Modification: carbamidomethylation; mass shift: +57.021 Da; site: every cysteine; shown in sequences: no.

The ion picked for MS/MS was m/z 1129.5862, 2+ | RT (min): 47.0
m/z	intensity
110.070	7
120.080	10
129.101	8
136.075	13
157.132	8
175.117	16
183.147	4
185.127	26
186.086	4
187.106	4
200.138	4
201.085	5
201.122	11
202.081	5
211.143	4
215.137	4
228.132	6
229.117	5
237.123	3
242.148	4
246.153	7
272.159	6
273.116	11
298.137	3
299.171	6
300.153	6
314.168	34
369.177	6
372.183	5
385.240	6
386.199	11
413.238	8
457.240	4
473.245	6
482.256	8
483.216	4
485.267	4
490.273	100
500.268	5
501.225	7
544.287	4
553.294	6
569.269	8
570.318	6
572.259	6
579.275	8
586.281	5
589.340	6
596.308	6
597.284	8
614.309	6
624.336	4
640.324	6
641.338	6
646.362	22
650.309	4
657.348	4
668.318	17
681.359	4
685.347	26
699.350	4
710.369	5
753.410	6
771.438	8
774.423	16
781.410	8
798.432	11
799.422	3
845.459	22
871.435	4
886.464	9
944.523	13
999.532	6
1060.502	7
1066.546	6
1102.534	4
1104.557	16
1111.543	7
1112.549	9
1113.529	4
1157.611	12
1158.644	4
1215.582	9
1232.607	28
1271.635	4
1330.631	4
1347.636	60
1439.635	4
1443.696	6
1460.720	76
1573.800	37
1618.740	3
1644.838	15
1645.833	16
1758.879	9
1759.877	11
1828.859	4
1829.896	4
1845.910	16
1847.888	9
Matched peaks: 120.080 is immonium F, 157.132 is a2, 175.117 is y1, 185.127 is b2, 186.086 is internal NA, 187.106 is internal VS, 201.085 is internal AE, 201.122 is internal EV-CO, 202.081 is internal SN, 229.117 is internal EV, 246.153 is y2, 273.116 is internal SNA, 299.171 is internal NAI, 300.153 is internal AEV, 314.168 is b3, 372.183 is internal VSNA, 385.240 is a4, 386.199 is internal SNAI, 413.238 is b4, 473.245 is y4-NH3, 482.256 is b5-H2O, 490.273 is y4, 500.268 is b5, 589.340 is y5, 597.284 is b6-NH3, 614.309 is b6, 646.362 is y6, 657.348 is a7, 668.318 is b7-NH3, 685.347 is b7, 774.423 is y7, 781.410 is b8-NH3, 798.432 is b8, 845.459 is y8, 871.435 is y16-NH3(2+), 944.523 is y9, 1104.557 is y10, 1215.582 is y11-NH3, 1232.607 is y11, 1347.636 is y12, 1443.696 is y13-NH3, 1460.720 is y13, 1573.800 is y14, 1644.838 is y15, 1645.833 is y15+i, 1758.879 is y16, 1759.877 is y16+i, 1845.910 is y17
Candidate sequences:
1) LAEVSNAIIDQCVAQGVPFAR (0.99)
Mods: only the fixed ones; Elemental formula: C98H160N28O31S; Monoisotopic mass: 2257.1525 Da; Precursor error: +2.4 ppm; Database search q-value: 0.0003; Stretches of unproven order: L1-A2, P18-F19

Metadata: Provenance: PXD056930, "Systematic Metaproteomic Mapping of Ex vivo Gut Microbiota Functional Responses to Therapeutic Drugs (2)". The study tests how 312 therapeutic compounds affect the metaproteomes of six ex vivo cultured human gut microbiota, looking at functional redundancy and antimicrobial resistance proteins. This deposit holds two label-free runs from the drug-screen plates. Sample conditions: organism: human gut metagenome; material: feces (ex vivo cultured gut microbiota). The peptides result from digestion with trypsin. Spectra were recorded on Orbitrap Exploris 480 using HCD fragmentation.